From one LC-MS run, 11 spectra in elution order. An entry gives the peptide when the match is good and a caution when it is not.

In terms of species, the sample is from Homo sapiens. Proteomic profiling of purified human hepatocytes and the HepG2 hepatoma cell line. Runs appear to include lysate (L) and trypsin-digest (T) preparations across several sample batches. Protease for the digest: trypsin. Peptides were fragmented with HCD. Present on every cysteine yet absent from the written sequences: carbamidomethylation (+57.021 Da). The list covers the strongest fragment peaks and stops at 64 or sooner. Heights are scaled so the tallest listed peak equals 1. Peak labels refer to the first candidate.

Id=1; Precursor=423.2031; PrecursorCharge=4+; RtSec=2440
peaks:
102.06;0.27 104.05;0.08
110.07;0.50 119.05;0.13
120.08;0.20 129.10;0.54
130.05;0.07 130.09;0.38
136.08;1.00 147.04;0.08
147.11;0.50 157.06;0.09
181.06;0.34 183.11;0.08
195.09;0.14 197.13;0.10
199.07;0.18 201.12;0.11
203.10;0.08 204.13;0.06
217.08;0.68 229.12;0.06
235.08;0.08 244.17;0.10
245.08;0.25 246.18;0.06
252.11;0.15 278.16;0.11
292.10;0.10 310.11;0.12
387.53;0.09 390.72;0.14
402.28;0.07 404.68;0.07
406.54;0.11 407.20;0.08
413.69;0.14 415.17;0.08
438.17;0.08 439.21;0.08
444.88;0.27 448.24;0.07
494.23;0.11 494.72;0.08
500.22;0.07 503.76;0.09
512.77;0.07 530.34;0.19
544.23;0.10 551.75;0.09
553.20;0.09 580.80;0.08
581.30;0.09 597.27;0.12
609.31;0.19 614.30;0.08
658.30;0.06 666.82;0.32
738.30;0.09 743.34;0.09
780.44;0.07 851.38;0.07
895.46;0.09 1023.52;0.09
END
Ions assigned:
147.11  y(1) +K
246.18  y(2) +V
402.28  y(3) +R
530.34  y(4) +Q
780.44  y(6) +SY
390.72  y(6)^2
895.46  y(7) +D
448.24  y(7)^2
1023.52  y(8) +Q
580.80  y(9)^2 +H
387.53  y(9)^3
609.31  y(10)^2 +G
406.54  y(10)^3
666.82  y(11)^2 +D
444.88  y(11)^3
245.08  b(2) +DE
129.10  y(1)-H2O
130.09  y(1)-NH3
503.76  y(8)-NH3^2
658.30  y(11)-NH3^2
217.08  a(2)
195.09  internal-GH
201.12  internal-ID-CO
229.12  internal-ID
310.11  internal-DGH
438.17  internal-DGHQ
102.06  Imm-E
110.07  Imm-H
136.08  Imm-Y
581.30  y(9)^2 iso1
Proposed sequence: DEIDGHQDSYQRVK (confident)
Precursor error: +4.6 ppm
Matched intensity: 66%
Order taken from the database: D1-E2, S9-Y10

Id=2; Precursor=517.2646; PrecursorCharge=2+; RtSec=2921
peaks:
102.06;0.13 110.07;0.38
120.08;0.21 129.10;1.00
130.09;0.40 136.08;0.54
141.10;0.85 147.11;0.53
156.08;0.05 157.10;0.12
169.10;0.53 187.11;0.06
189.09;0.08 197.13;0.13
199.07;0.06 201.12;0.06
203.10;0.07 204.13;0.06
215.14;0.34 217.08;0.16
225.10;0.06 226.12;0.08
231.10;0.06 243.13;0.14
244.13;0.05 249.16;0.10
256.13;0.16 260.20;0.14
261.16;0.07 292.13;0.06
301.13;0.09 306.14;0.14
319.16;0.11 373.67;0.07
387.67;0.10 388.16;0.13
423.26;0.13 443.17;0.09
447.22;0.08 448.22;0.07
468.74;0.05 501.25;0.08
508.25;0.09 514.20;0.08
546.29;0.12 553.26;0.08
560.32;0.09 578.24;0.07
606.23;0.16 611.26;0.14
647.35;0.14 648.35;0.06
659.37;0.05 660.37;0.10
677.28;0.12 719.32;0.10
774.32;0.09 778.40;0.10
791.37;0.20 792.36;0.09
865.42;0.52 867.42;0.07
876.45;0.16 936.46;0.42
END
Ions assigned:
147.11  y(1) +K
260.20  y(2) +L
423.26  y(3) +Y
560.32  y(4) +H
647.35  y(5) +S
778.40  y(6) +M
865.42  y(7) +S
936.46  y(8) +A
468.74  y(8)^2
169.10  b(2) +PA
256.13  b(3) +S
611.26  b(6) +MSH
306.14  b(6)^2
774.32  b(7) +Y
387.67  b(7)^2
129.10  y(1)-H2O
130.09  y(1)-NH3
141.10  a(2)
508.25  p-H2O^2
225.10  internal-SH
301.13  internal-HY
388.16  internal-SHY
443.17  internal-SMSH
501.25  internal-SHYL
110.07  Imm-H
136.08  Imm-Y
Proposed sequence: PASMSHYLK (confident)
Precursor error: +8.1 ppm
Matched intensity: 64%
Order taken from the database: none

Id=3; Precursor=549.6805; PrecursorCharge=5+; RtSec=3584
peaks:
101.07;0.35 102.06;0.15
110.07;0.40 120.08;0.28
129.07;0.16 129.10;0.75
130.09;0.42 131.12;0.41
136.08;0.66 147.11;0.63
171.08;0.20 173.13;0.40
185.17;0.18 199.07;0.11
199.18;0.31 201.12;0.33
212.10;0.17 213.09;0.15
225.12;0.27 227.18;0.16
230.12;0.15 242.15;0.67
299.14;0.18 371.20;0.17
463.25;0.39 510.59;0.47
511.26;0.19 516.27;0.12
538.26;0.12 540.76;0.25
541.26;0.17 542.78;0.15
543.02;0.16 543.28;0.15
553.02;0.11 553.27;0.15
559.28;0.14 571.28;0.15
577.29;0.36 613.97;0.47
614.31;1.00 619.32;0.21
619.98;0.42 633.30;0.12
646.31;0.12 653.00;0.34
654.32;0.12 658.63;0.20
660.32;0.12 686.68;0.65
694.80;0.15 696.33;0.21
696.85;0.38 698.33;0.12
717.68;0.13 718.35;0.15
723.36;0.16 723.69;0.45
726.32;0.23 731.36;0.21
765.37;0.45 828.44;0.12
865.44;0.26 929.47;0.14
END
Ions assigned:
147.11  y(1) +K
619.32  y(5)
696.85  y(13)^2
765.37  y(14)^2 +H
510.59  y(14)^3
865.44  y(16)^2 +SL
577.29  y(16)^3
929.47  y(17)^2 +Q
619.98  y(17)^3
653.00  y(18)^3 +V
686.68  y(19)^3 +T
242.15  b(2) +LQ
371.20  b(3) +E
559.28  b(5) +ST
129.10  y(1)-H2O
130.09  y(1)-NH3
225.12  b(2)-NH3
541.26  b(5)-H2O
101.07  Imm-Q
102.06  Imm-E
110.07  Imm-H
Proposed sequence: LQESTQTVQSLHGSSRALSN(deam)SNRDK (leaning) or LQESTQTVQSLHGSSRALSNSN(deam)RDK (doubtful)
Too few site-determining ions to place the modification firmly.

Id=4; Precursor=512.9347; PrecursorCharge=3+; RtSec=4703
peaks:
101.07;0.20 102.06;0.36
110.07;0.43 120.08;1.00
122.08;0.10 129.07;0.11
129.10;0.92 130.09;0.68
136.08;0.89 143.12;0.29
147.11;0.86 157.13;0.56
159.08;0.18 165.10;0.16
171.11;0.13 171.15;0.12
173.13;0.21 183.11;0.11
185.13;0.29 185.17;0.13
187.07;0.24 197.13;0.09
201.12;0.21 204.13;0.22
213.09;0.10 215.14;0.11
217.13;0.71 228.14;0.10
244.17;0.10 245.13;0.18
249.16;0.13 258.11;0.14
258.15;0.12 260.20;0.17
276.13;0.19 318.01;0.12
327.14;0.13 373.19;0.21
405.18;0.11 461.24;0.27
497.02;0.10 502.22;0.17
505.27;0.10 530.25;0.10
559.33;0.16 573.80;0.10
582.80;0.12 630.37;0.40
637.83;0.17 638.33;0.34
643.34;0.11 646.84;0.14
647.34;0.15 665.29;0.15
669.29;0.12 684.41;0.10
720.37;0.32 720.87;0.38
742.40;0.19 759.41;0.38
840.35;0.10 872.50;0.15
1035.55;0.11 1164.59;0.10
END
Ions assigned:
147.11  y(1) +K
559.33  y(4) +QRQ
630.37  y(5) +A
759.41  y(6) +E
872.50  y(7) +L
1035.55  y(8) +Y
1164.59  y(9) +E
582.80  y(9)^2
646.84  y(10)^2 +Q
720.37  y(11)^2 +F
245.13  b(2) +PF
373.19  b(3) +Q
665.29  b(5) +EY
129.10  y(1)-H2O
130.09  y(1)-NH3
258.15  y(2)-NH3
573.80  y(9)-H2O^2
637.83  y(10)-H2O^2
638.33  y(10)-NH3^2
217.13  a(2)
258.11  internal-QE
276.13  internal-FQ
405.18  internal-FQE
101.07  Imm-Q
102.06  Imm-E
120.08  Imm-F
136.08  Imm-Y
647.34  y(10)^2 iso1
720.87  y(11)^2 iso1
Proposed sequence: PFQEYLEAQRQK (confident)
Precursor error: +5.9 ppm
Matched intensity: 62%
Order taken from the database: Q9-Q11

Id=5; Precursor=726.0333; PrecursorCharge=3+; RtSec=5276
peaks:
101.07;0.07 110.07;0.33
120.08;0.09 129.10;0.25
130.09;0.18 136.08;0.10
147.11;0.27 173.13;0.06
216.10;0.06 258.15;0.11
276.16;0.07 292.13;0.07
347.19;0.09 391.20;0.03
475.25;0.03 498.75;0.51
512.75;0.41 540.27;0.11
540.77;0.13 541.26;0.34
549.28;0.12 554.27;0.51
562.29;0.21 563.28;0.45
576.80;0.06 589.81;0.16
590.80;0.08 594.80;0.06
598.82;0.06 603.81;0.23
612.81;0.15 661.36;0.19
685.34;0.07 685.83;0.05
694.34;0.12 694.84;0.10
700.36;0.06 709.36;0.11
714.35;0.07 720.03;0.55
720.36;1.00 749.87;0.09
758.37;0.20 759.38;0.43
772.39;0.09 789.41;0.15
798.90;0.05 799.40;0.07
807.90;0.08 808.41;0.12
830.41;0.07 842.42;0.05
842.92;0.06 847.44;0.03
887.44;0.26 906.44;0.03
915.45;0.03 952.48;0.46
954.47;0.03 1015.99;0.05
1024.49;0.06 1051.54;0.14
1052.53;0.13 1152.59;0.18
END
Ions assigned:
147.11  y(1) +K
276.16  y(2) +E
347.19  y(3) +A
475.25  y(4) +Q
562.29  y(5) +S
661.36  y(6) +V
789.41  y(7) +Q
952.48  y(8) +Y
1051.54  y(9) +V
1152.59  y(10) +T
576.80  y(10)^2
709.36  y(13)^2 +AGH
759.38  b(7)
830.41  b(8) +A
887.44  b(9) +G
1024.49  b(10) +H
512.75  b(10)^2
563.28  b(11)^2 +T
612.81  b(12)^2 +V
694.34  b(13)^2 +Y
758.37  b(14)^2 +Q
807.90  b(15)^2 +V
915.45  b(17)^2 +SQ
129.10  y(1)-H2O
130.09  y(1)-NH3
258.15  y(2)-H2O
772.39  y(7)-NH3
700.36  y(13)-H2O^2
554.27  b(11)-H2O^2
603.81  b(12)-H2O^2
685.34  b(13)-H2O^2
685.83  b(13)-NH3^2
749.87  b(14)-NH3^2
798.90  b(15)-H2O^2
799.40  b(15)-NH3^2
842.42  b(16)-H2O^2
906.44  b(17)-H2O^2
720.03  p-H2O^3
720.36  p-NH3^3
216.10  internal-SQ
292.13  internal-YQ
391.20  internal-VYQ
101.07  Imm-Q
110.07  Imm-H
136.08  Imm-Y
808.41  b(15)^2 iso1
842.92  b(16)-H2O^2 iso1
Proposed sequence: GGPYRLDAGHTVYQVSQAEK (confident)
Precursor error: +3.3 ppm
Matched intensity: 80%
Order taken from the database: G1-D7

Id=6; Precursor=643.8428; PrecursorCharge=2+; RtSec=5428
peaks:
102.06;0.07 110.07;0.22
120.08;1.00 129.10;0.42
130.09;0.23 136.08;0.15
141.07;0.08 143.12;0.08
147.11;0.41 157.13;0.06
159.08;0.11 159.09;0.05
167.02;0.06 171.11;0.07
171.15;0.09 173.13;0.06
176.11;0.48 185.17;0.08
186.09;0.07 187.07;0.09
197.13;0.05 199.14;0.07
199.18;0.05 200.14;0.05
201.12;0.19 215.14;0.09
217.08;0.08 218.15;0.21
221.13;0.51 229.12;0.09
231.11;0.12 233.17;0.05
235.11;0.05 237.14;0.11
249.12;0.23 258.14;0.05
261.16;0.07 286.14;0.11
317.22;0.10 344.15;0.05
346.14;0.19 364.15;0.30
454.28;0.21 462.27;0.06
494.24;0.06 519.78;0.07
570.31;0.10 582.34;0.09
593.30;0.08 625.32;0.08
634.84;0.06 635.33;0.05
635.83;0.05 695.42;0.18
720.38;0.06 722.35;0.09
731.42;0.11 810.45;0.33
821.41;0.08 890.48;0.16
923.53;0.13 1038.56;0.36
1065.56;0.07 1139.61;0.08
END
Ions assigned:
147.11  y(1) +K
218.15  y(2) +A
317.22  y(3) +V
454.28  y(4) +H
582.34  y(5) +Q
695.42  y(6) +L
810.45  y(7) +D
923.53  y(8) +L
462.27  y(8)^2
1038.56  y(9) +D
519.78  y(9)^2
1139.61  y(10) +T
570.31  y(10)^2
249.12  b(2) +FT
364.15  b(3) +D
129.10  y(1)-H2O
130.09  y(1)-NH3
200.14  y(2)-H2O
201.12  y(2)-NH3
231.11  b(2)-H2O
346.14  b(3)-H2O
221.13  a(2)
634.84  p-H2O^2
635.33  p-NH3^2
143.12  internal-VA-CO
171.11  internal-VA
217.08  internal-TD
229.12  internal-DL
237.14  internal-HV
344.15  internal-DLD
494.24  internal-DLQH
110.07  Imm-H
120.08  Imm-F
635.83  p-NH3^2 iso1
Proposed sequence: FTDLDLQHVAK (confident)
Precursor error: +3.4 ppm
Matched intensity: 70%
Order taken from the database: none

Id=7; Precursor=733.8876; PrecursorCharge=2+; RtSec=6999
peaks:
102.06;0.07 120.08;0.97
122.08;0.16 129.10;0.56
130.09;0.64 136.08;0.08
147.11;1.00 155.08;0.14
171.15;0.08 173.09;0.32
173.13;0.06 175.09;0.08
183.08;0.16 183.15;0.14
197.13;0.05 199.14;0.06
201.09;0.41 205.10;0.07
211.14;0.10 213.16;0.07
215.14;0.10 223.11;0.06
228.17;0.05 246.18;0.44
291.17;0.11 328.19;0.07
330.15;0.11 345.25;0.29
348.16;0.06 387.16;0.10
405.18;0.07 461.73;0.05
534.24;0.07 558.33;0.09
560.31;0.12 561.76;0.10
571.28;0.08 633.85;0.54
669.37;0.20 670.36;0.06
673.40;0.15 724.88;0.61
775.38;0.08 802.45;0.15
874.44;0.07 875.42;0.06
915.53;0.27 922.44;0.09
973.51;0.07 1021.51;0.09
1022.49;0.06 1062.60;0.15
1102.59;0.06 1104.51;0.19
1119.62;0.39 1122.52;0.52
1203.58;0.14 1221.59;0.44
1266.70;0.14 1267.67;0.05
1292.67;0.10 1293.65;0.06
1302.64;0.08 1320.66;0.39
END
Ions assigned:
147.11  y(1) +K
246.18  y(2) +V
345.25  y(3) +V
673.40  y(6) +RGD
802.45  y(7) +E
915.53  y(8) +I
1062.60  y(9) +F
1119.62  y(10) +G
560.31  y(10)^2
1266.70  y(11) +F
633.85  y(11)^2
669.37  y(12)^2 +A
201.09  b(2) +EA
348.16  b(3) +F
405.18  b(4) +G
1122.52  b(10)
561.76  b(10)^2
1221.59  b(11) +V
1320.66  b(12) +V
129.10  y(1)-H2O
130.09  y(1)-NH3
228.17  y(2)-H2O
1102.59  y(10)-NH3
183.08  b(2)-H2O
330.15  b(3)-H2O
387.16  b(4)-H2O
534.24  b(5)-H2O
1104.51  b(10)-H2O
1203.58  b(11)-H2O
1302.64  b(12)-H2O
102.06  a(1)
173.09  a(2)
1292.67  a(12)
724.88  p-H2O^2
171.15  internal-VV-CO
199.14  internal-VV
205.10  internal-FG
120.08  Imm-F
Proposed sequence: EAFGFIERGDVVK (confident)
Precursor error: +2.8 ppm
Matched intensity: 83%
Order taken from the database: R8-D10

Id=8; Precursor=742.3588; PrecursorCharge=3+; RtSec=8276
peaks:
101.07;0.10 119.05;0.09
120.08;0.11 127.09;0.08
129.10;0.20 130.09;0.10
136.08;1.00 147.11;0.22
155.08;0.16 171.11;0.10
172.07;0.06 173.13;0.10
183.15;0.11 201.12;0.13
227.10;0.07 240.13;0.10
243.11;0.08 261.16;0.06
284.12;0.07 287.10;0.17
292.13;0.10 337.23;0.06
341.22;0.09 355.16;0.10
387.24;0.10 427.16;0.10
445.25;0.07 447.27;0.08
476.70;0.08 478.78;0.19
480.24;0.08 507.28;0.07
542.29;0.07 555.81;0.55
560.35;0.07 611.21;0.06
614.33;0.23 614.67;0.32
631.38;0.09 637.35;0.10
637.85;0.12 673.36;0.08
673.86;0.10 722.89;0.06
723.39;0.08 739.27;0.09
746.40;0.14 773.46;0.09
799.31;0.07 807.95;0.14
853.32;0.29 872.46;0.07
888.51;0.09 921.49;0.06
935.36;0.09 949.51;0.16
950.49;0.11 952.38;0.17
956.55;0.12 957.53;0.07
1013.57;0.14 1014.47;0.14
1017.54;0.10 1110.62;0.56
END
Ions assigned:
147.11  y(1) +K
631.38  y(6)
746.40  y(7) +D
956.55  y(9) +PI
478.78  y(9)^2
1013.57  y(10) +G
507.28  y(10)^2
1110.62  y(11) +P
555.81  y(11)^2
637.35  y(12)^2 +Y
292.13  b(2) +YQ
611.21  b(5) +M(ox)GD
739.27  b(6) +Q
853.32  b(7) +N
952.38  b(8) +V
129.10  y(1)-H2O
130.09  y(1)-NH3
935.36  b(8)-NH3
127.09  internal-PG-CO
155.08  internal-PG
171.11  internal-GL
243.11  internal-QN
480.24  internal-PGPID
101.07  Imm-Q
136.08  Imm-Y
637.85  y(12)^2 iso1
Proposed sequence: YQM(ox)GDQNVYPGPIDNSGLLK (confident)
Precursor error: +3.4 ppm
Matched intensity: 56%
Order taken from the database: Y1-Q2, M3-D5, P12-I13, N15-L19

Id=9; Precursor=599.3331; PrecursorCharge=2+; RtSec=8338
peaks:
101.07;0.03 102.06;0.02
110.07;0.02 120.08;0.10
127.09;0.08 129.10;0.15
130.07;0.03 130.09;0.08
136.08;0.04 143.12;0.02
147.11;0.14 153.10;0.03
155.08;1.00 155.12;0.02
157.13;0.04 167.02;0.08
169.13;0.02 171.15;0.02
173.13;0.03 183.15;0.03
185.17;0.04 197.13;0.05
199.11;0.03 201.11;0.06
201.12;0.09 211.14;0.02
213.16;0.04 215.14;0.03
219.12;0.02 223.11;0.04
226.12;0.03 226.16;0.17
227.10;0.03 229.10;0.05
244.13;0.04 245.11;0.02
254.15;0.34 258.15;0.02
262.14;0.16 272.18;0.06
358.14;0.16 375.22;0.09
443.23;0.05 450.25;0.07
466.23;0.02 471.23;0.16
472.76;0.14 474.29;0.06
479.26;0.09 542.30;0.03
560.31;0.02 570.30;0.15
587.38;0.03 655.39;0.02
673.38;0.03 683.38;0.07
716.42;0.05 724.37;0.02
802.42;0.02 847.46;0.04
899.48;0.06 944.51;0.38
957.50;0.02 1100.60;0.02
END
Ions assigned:
147.11  y(1) +K
262.14  y(2) +N(deam)
375.22  y(3) +L
474.29  y(4) +V
587.38  y(5) +I
716.42  y(6) +E
847.46  y(7) +M
944.51  y(8) +P
472.76  y(8)^2
1100.60  y(10) +GV
155.08  b(2) +PG
254.15  b(3) +V
724.37  b(7)
129.10  y(1)-H2O
130.09  y(1)-NH3
244.13  y(2)-H2O
245.11  y(2)-NH3
127.09  a(2)
226.16  a(3)
169.13  internal-VP-CO
185.17  internal-IV-CO
197.13  internal-VP
201.11  internal-PM-CO
213.16  internal-IV
229.10  internal-PM
358.14  internal-PME
471.23  internal-PMEI
570.30  internal-PMEIV
683.38  internal-PMEIVL
102.06  Imm-E
Proposed sequence: PGVPMEIVLN(deam)K (confident)
Precursor error: +3.5 ppm
Matched intensity: 74%
Order taken from the database: none

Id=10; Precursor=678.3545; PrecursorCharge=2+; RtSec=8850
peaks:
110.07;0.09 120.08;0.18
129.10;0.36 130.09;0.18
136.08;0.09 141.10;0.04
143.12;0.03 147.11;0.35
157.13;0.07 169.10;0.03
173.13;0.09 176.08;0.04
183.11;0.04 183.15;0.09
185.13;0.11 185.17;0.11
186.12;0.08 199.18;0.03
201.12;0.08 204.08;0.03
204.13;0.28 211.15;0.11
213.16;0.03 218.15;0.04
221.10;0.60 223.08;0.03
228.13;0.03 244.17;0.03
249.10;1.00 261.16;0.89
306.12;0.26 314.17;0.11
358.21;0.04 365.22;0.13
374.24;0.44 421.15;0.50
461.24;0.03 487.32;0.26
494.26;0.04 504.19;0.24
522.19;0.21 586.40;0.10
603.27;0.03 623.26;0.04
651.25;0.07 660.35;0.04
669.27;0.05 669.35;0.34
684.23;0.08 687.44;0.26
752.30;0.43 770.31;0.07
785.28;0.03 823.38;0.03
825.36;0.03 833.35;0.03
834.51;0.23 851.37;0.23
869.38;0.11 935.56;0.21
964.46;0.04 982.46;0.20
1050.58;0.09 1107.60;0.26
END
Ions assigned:
147.11  y(1) +K
204.13  y(2) +G
261.16  y(3) +G
374.24  y(4) +L
487.32  y(5) +L
586.40  y(6) +V
687.44  y(7) +T
834.51  y(8) +F
935.56  y(9) +T
1050.58  y(10) +D
1107.60  y(11) +G
249.10  b(2) +(pyro)-QH
306.12  b(3) +G
421.15  b(4) +D
522.19  b(5) +T
669.27  b(6) +F
770.31  b(7) +T
869.38  b(8) +V
982.46  b(9) +L
129.10  y(1)-H2O
130.09  y(1)-NH3
186.12  y(2)-H2O
504.19  b(5)-H2O
651.25  b(6)-H2O
752.30  b(7)-H2O
851.37  b(8)-H2O
964.46  b(9)-H2O
221.10  a(2)
669.35  p-H2O^2
173.13  internal-TV-CO
183.11  internal-TV-H2O
185.17  internal-VL-CO
201.12  internal-TV
213.16  internal-VL
228.13  internal-LGG
110.07  Imm-H
120.08  Imm-F
Proposed sequence: (pyro)-QHGDTFTVLLGGK (confident)
Precursor error: +4.7 ppm
Matched intensity: 86%
Order taken from the database: Q1-H2

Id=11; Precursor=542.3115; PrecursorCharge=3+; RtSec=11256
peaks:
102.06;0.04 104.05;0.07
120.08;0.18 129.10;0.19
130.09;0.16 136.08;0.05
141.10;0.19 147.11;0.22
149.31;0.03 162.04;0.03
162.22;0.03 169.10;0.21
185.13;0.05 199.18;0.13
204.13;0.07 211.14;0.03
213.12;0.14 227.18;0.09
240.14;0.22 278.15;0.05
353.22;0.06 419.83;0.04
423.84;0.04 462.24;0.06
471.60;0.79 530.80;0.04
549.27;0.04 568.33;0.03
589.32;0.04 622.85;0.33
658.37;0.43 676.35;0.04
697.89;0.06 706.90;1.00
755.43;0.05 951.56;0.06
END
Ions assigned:
147.11  y(1) +K
278.15  y(2) +M
462.24  y(4) +PS
549.27  y(5) +S
530.80  y(9)^2
622.85  y(11)^2 +AL
658.37  y(12)^2 +A
706.90  y(13)^2 +P
471.60  y(13)^3
213.12  b(2) +(ac)-AV
129.10  y(1)-H2O
130.09  y(1)-NH3
697.89  y(13)-H2O^2
185.13  a(2)
141.10  internal-PA-CO
169.10  internal-PA
199.18  internal-LI-CO
227.18  internal-LI
240.14  internal-PAA
353.22  internal-PAAL
102.06  Imm-E
104.05  Imm-M
Proposed sequence: (ac)-AVPAALILRESPSMK (confident)
Precursor error: +6.7 ppm
Matched intensity: 86%
Order taken from the database: A1-V2, A5-L6, I7-E10, P12-S13